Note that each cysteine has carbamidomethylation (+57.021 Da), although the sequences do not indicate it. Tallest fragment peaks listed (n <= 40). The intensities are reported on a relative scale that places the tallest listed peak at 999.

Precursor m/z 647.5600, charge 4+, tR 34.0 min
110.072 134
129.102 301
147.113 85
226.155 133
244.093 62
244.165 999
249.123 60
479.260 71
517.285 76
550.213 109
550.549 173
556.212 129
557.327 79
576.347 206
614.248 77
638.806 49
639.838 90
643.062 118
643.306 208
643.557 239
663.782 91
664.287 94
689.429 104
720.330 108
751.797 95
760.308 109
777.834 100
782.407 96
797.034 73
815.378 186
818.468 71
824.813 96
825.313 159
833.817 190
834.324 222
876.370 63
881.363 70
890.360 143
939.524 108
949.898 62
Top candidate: KANDESNEHSDVIDSQELSKVSR (good)
Mods: none
Chemical formula: C104H171N33O44
Bond coverage: 7 of 22
From protein: Osteopontin (SPP1, P10451)
Residues: 249-271
Observed mass: 2586.211 Da
Residues whose order the peaks leave open: K1-D11, S15-Q16, S19-R23
Peaks accounted for: 110.072: imm(H), 517.285: y9(2+), 576.347: y5, 614.248: b11(2+), 643.062: precursor-18(4+), 643.306: precursor-17(4+), 643.557: precursor-17(4+) iso1, 663.782: b12(2+), 664.287: b12(2+) iso1, 689.429: y6, 720.330: b13(2+), 777.834: b14(2+), 818.468: y7, 876.370: b16-18(2+), 949.898: b17(2+)

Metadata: The specimen is from Homo sapiens. Enzyme: trypsin. The method of fragmentation was HCD.